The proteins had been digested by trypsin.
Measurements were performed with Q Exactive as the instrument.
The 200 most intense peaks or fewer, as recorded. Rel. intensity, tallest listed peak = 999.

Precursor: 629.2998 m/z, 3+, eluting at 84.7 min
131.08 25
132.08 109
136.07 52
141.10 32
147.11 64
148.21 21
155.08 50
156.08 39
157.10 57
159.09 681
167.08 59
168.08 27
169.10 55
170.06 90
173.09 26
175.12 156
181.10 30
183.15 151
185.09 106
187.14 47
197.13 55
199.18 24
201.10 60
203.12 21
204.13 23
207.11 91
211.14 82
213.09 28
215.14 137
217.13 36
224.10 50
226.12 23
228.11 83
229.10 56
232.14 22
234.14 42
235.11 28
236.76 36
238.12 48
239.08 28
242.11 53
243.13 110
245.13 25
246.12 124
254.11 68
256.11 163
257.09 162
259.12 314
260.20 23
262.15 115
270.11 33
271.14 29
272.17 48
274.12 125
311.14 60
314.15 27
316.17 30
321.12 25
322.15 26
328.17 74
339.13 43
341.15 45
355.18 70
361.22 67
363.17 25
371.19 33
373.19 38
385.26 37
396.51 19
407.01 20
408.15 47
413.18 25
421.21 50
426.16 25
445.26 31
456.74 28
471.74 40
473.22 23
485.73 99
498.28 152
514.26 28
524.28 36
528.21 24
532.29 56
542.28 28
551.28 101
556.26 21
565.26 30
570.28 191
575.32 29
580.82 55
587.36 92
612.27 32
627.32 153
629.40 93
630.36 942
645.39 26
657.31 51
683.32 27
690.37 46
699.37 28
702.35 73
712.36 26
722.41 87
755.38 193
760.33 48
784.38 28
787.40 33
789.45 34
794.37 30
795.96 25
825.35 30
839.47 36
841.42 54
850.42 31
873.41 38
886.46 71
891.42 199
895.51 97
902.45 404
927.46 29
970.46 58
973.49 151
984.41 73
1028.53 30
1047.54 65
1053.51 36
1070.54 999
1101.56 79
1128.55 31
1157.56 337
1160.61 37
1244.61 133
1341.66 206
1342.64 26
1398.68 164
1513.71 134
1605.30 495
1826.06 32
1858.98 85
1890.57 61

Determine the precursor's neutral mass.
1884.878 Da, i.e. (m/z − 1.00728) × 3.

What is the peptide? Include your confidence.
WSVDGPSSPAFQEHVSR - 99%

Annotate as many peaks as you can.
175.12 y1, 262.15 y2, 361.22 y3, 498.28 y4, 627.32 y5, 755.38 y6, 902.45 y7, 973.49 y8, 1070.54 y9, 1157.56 y10, 1244.61 y11, 1341.66 y12, 1398.68 y13, 1513.71 y14, 850.42 y16++, 274.12 b2, 373.19 b3, 245.13 y2-NH3, 1053.51 y9-NH3, 570.28 y10-H2O++, 841.42 y16-H2O++, 256.11 b2-H2O, 355.18 b3-H2O, 246.12 a2, 141.10 int(PA-CO), 155.08 int(GP), 157.10 int(PS-CO), 167.08 int(PS-H2O), 169.10 int(PA), 185.09 int(PS), 224.10 int(GPS-H2O), 242.11 int(GPS), 270.11 int(DGP), 316.17 int(PAF), 159.09 W immonium

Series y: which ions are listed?
y1, y2, y3, y4, y5, y6, y7, y8, y9, y10, y11, y12, y13, y14 and y16.